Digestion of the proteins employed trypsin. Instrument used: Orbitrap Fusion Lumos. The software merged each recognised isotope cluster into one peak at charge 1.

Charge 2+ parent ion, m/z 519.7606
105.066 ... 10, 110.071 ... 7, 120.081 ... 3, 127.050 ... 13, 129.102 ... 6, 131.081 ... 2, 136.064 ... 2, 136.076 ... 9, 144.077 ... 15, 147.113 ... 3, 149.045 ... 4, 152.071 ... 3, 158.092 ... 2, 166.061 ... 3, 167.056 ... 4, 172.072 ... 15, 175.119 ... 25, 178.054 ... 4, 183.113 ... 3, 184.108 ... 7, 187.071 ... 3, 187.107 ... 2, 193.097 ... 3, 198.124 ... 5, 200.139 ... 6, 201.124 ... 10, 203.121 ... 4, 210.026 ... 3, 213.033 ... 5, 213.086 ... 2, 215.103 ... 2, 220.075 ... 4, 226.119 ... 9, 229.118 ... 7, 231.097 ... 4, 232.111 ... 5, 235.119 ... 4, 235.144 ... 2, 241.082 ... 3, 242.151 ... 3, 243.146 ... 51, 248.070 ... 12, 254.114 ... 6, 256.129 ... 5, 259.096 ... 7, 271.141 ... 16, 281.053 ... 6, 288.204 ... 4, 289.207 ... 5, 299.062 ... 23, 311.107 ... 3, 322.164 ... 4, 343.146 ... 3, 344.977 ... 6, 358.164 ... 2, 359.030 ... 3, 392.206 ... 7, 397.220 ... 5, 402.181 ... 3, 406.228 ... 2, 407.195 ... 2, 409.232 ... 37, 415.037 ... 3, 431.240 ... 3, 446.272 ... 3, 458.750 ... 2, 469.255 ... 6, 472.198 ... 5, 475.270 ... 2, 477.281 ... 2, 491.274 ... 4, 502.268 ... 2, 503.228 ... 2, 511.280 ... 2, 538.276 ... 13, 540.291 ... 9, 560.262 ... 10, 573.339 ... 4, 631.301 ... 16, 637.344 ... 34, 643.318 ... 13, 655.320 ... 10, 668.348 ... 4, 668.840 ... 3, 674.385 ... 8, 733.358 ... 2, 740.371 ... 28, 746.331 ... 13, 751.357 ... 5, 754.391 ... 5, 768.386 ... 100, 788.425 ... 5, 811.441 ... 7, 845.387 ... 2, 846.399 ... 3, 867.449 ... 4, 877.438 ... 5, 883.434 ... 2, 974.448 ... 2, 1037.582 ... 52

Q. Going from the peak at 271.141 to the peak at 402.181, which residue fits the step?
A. The two peaks differ by 131.040; this matches methionine (M), residue mass 131.040.

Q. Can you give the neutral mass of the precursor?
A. Mass (neutral) 1037.507 Da, computed as (m/z − 1.00728) × 2.

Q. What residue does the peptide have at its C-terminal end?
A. Arginine, i.e. R.

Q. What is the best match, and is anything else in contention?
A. [+57.0215]-NVMVEPHR (probable)

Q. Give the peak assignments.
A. [(110.071, "H immonium"), (144.077, "a(1)"), (158.092, "y(1)-17"), (172.072, "b(1)"), (175.119, "y(1)"), (201.124, "int VE-28"), (229.118, "int VE"), (235.119, "int PH"), (243.146, "a(2)"), (254.114, "b(2)-17"), (271.141, "b(2)"), (392.206, "y(3)-17"), (402.181, "b(3)"), (409.232, "y(3)"), (538.276, "y(4)"), (637.344, "y(5)"), (751.357, "y(6)-17"), (768.386, "y(6)"), (846.399, "b(7)-18"), (867.449, "y(7)")]